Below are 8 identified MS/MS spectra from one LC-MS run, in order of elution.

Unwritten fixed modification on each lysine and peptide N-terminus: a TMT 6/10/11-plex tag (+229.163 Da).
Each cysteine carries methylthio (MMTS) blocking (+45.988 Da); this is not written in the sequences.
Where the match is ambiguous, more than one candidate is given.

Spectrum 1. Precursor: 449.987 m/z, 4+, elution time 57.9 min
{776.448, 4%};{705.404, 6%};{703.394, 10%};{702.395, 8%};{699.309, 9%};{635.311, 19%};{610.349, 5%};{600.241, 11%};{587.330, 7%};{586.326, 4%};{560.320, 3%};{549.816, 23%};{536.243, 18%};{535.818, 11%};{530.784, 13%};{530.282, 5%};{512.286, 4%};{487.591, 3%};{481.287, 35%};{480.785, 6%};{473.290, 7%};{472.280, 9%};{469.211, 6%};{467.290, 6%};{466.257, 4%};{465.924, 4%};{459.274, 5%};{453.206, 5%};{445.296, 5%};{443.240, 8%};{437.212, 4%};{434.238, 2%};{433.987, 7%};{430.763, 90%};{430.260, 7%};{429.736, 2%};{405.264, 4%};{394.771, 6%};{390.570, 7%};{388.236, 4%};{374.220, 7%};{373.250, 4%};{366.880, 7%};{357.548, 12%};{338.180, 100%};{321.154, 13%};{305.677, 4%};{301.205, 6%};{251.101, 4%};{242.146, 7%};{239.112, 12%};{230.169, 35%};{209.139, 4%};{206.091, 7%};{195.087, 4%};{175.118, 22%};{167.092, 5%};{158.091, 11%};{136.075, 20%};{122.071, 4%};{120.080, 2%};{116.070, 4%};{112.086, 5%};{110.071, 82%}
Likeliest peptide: ASKDTHVM[+15.9949]DYR - 0.99
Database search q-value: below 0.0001
Marked peaks: [(110.071, "Imm-H"), (112.086, "Imm-R-NH3"), (136.075, "Imm-Y"), (158.091, "y1-NH3+"), (175.118, "y1+"), (230.169, "cleaved tag"), (239.112, "int TH"), (301.205, "b1+"), (321.154, "y2-NH3+"), (338.180, "y2+"), (366.880, "b6+++"), (373.250, "b3++"), (388.236, "b2+"), (430.763, "b4++"), (433.987, "precursor-CH4SO++++"), (434.238, "precursor-CH4SO++++ M+1"), (437.212, "y7-CH4SO++"), (445.296, "int SK"), (453.206, "y3+"), (469.211, "y7++"), (472.280, "b5-H2O++"), (473.290, "int KD"), (481.287, "b5++"), (536.243, "y4-CH4SO+"), (549.816, "b6++"), (560.320, "int SKD"), (600.241, "y4+"), (635.311, "y5-CH4SO+"), (699.309, "y5+")]

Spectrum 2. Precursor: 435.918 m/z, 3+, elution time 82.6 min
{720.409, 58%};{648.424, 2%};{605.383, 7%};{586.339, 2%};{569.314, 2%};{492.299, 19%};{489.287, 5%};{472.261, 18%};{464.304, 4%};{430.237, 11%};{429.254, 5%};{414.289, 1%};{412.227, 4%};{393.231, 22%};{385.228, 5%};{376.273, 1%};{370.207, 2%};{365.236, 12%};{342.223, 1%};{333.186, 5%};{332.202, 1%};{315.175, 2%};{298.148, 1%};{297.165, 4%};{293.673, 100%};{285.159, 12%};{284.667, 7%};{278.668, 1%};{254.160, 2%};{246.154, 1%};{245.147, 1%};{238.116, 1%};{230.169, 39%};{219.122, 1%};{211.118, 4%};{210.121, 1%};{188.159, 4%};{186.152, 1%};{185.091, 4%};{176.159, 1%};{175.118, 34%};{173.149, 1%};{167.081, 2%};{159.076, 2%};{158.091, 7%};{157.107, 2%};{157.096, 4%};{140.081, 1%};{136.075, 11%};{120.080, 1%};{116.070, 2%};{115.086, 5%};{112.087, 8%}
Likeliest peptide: YVLDPSARR - 0.98
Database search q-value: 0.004
Marked peaks: [(112.087, "Imm-R-NH3"), (136.075, "Imm-Y"), (157.096, "int PS-CO"), (157.107, "y1-H2O+"), (158.091, "y1-NH3+"), (159.076, "int SA"), (167.081, "int PS-H2O"), (175.118, "y1+"), (185.091, "int PS"), (230.169, "cleaved tag"), (245.147, "y4++"), (284.667, "y5-H2O++"), (285.159, "y5-NH3++"), (293.673, "y5++"), (297.165, "int SAR-H2O"), (315.175, "int SAR"), (365.236, "a1+"), (385.228, "y3-NH3+"), (393.231, "b1+"), (412.227, "int PSAR"), (464.304, "a2+"), (472.261, "y4-NH3+"), (489.287, "y4+"), (492.299, "b2+"), (569.314, "y5-NH3+"), (586.339, "y5+"), (605.383, "b3+"), (720.409, "b4+")]

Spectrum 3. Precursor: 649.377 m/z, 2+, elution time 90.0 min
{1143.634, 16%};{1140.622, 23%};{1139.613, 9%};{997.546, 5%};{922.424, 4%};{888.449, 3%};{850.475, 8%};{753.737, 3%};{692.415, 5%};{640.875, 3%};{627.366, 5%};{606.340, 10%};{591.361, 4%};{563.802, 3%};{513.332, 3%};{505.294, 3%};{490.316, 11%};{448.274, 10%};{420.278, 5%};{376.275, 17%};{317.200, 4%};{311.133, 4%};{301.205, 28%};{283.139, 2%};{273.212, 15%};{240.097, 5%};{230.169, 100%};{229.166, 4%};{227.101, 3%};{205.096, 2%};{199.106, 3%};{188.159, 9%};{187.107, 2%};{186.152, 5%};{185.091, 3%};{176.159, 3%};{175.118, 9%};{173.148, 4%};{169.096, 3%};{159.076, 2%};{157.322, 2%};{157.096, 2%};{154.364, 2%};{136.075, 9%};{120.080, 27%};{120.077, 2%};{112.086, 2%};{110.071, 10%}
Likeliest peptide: AFGTTTGGK - 0.99
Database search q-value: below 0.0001
Protein: Hamartin (Tsc1, Q9Z136)
Protein's organism: Rattus norvegicus
Marked peaks: [(120.080, "Imm-F"), (230.169, "cleaved tag"), (273.212, "a1+"), (301.205, "b1+"), (376.275, "y1+"), (420.278, "a2+"), (448.274, "b2+"), (490.316, "y3+"), (505.294, "b3+"), (591.361, "y4+"), (606.340, "b4+"), (692.415, "y5+"), (850.475, "y7+"), (997.546, "y8+")]

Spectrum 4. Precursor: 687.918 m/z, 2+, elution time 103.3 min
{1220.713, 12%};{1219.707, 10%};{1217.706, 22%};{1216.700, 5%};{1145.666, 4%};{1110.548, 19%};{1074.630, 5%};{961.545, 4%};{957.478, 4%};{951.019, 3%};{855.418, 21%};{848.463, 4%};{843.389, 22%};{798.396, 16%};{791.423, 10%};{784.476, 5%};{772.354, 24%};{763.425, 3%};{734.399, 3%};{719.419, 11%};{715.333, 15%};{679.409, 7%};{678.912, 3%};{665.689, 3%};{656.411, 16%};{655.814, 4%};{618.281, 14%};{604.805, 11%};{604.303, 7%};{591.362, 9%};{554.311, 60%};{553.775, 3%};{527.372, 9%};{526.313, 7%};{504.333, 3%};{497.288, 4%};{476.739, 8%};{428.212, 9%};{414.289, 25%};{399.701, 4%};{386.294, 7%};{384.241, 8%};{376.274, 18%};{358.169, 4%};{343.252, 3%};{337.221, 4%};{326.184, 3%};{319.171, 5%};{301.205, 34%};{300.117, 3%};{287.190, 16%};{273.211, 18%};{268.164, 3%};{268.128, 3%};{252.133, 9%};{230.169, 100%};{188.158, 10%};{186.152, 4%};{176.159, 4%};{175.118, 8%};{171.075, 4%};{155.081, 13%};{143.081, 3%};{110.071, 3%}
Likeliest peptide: ALLEQSQK - 0.99
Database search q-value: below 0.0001
Marked peaks: [(230.169, "cleaved tag"), (273.211, "a1+"), (301.205, "b1+"), (376.274, "y1+"), (386.294, "a2+"), (414.289, "b2+"), (504.333, "y2+"), (527.372, "b3+"), (591.362, "y3+"), (656.411, "b4+"), (678.912, "precursor-H2O++"), (679.409, "precursor-NH3++"), (719.419, "y4+"), (784.476, "b5+"), (848.463, "y5+"), (961.545, "y6+"), (1074.630, "y7+")]

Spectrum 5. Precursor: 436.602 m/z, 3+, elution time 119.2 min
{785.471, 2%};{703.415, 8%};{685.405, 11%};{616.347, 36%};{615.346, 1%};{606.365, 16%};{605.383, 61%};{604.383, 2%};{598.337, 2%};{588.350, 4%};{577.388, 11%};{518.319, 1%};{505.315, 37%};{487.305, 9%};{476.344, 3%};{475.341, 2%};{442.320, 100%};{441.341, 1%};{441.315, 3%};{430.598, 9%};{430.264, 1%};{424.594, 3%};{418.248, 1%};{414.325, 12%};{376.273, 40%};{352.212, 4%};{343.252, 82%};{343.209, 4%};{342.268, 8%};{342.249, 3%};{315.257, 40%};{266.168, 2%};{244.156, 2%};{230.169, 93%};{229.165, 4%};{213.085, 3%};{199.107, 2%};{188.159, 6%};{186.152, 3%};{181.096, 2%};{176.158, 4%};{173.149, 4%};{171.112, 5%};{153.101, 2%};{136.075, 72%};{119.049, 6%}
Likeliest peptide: IVYPTEK - 0.99
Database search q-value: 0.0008
Marked peaks: [(136.075, "Imm-Y"), (171.112, "int PT-CO"), (181.096, "int PT-H2O"), (199.107, "int PT"), (230.169, "cleaved tag"), (244.156, "y2-H2O++"), (315.257, "a1+"), (343.209, "y4-H2O++"), (343.252, "b1+"), (352.212, "y4++"), (376.273, "y1+"), (414.325, "a2+"), (430.598, "precursor-H2O+++"), (442.320, "b2+"), (487.305, "y2-H2O+"), (505.315, "y2+"), (577.388, "a3+"), (588.350, "y3-H2O+"), (605.383, "b3+"), (606.365, "y3+"), (685.405, "y4-H2O+"), (703.415, "y4+"), (785.471, "b5-H2O+")]

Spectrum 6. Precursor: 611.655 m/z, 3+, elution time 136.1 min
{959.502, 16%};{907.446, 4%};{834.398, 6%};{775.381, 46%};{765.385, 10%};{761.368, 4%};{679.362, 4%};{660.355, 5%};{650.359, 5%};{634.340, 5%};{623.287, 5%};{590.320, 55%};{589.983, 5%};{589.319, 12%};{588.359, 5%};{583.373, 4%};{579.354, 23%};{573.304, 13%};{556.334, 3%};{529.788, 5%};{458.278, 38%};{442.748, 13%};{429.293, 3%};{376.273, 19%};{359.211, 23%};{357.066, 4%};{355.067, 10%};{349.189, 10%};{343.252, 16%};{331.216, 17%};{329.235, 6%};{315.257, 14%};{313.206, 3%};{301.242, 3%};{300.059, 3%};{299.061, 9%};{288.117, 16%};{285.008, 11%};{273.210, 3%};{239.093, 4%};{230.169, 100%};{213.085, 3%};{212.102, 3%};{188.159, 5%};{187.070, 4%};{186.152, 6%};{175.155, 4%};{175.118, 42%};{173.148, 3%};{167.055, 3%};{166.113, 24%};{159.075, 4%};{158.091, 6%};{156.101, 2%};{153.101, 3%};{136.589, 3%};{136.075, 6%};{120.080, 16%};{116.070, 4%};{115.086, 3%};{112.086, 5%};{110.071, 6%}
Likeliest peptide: EVMADLALPM[+15.9949]ADRR - 0.99
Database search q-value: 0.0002
Marked peaks: [(112.086, "Imm-R-NH3"), (158.091, "y1-NH3+"), (166.113, "y2++"), (175.118, "y1+"), (230.169, "cleaved tag"), (313.206, "y2-H2O+"), (331.216, "y2+"), (359.211, "b1+"), (458.278, "b2+"), (529.788, "y9++"), (589.319, "b3+"), (590.320, "precursor-CH4SO+++"), (660.355, "b4+"), (761.368, "y6+"), (775.381, "b5+"), (959.502, "b7+")]

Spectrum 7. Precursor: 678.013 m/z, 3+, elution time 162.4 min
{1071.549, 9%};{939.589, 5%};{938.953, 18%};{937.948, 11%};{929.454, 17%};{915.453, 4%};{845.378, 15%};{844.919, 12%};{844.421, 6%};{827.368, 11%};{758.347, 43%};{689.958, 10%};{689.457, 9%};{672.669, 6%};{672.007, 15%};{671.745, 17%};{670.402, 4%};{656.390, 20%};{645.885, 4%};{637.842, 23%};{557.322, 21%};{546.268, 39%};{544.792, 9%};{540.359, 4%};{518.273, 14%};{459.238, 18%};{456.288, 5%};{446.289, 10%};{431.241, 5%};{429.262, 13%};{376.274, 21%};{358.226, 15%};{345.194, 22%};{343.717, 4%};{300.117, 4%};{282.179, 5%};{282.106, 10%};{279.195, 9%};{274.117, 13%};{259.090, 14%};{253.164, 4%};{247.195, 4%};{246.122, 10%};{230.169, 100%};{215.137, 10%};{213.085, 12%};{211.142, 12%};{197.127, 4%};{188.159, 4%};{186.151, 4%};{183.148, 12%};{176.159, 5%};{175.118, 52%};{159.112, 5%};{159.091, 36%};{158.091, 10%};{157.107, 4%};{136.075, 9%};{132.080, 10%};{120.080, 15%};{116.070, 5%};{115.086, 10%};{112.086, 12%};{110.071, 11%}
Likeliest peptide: DNSPDSVSWEELLRR - 0.99
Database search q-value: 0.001
Protein: Pre-B-cell leukemia transcription factor-interacting protein 1 (Pbxip1, A2VD12)
Protein's organism: Rattus norvegicus
Marked peaks: [(112.086, "Imm-R-NH3"), (157.107, "y1-H2O+"), (158.091, "y1-NH3+"), (159.091, "Imm-W"), (175.118, "y1+"), (213.085, "int PD"), (230.169, "cleaved tag"), (246.122, "int SW-CO"), (259.090, "int EE"), (274.117, "int SW"), (279.195, "y4++"), (282.106, "int SPD-H2O"), (300.117, "int SPD"), (343.717, "y5++"), (345.194, "b1+"), (431.241, "a2+"), (459.238, "b2+"), (518.273, "a3+"), (540.359, "y4-NH3+"), (544.792, "y8++"), (546.268, "b3+"), (637.842, "y10++"), (672.007, "precursor-H2O+++"), (758.347, "b5+"), (827.368, "b6-H2O+"), (844.421, "y14++"), (845.378, "b6+"), (929.454, "b14++"), (1071.549, "y8-NH3+")]

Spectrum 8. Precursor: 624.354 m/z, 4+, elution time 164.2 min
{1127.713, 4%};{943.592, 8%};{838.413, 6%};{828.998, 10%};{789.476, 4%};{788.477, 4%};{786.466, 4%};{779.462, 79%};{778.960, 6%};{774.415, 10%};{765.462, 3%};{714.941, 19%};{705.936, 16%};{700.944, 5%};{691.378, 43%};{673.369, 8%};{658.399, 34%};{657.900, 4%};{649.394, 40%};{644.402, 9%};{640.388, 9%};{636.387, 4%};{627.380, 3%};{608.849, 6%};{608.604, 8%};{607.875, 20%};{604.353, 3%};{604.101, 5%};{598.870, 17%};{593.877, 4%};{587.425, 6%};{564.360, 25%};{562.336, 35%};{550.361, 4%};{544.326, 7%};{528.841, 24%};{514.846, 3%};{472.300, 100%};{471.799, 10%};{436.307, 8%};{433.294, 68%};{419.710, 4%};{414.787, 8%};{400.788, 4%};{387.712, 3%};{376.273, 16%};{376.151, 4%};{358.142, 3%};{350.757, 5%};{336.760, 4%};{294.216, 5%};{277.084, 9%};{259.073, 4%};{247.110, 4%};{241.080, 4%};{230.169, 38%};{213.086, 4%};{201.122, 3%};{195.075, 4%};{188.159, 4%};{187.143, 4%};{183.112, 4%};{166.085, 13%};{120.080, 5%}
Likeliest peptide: KLQDLASTIEVM[+15.9949]EEGK - 0.99
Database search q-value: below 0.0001
Protein: Myosin-11 (Fragments) (Myh11, Q63862)
Protein's organism: Rattus norvegicus
Marked peaks: [(230.169, "cleaved tag"), (247.110, "int VM[+15.9949]"), (259.073, "int M[+15.9949]E-H2O"), (277.084, "int M[+15.9949]E"), (294.216, "b1++"), (350.757, "b2++"), (358.142, "int EVM[+15.9949]-H2O"), (376.151, "int EVM[+15.9949]"), (376.273, "y1+"), (387.712, "y5-CH4SO++"), (414.787, "b3++"), (419.710, "y5++"), (433.294, "y2+"), (472.300, "b4++"), (528.841, "b5++"), (544.326, "y3-H2O+"), (562.336, "y3+"), (564.360, "b6++"), (587.425, "b1+"), (598.870, "b7-H2O++"), (607.875, "b7++"), (649.394, "b8-H2O++"), (658.399, "b8++"), (673.369, "y4-H2O+"), (691.378, "y4+"), (705.936, "b9-H2O++"), (714.941, "b9++"), (774.415, "y5-CH4SO+"), (779.462, "b10++"), (828.998, "b11++"), (838.413, "y5+"), (943.592, "b4+"), (1127.713, "b6+")]

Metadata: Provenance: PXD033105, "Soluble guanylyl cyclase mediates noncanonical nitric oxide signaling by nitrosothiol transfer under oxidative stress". The study's record names Mus musculus and Rattus norvegicus. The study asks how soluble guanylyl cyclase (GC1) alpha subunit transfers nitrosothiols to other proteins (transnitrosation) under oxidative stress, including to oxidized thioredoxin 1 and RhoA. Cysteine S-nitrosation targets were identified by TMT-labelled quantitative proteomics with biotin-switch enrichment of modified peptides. The enzyme used for digestion was trypsin. Instrument used: Q Exactive HF.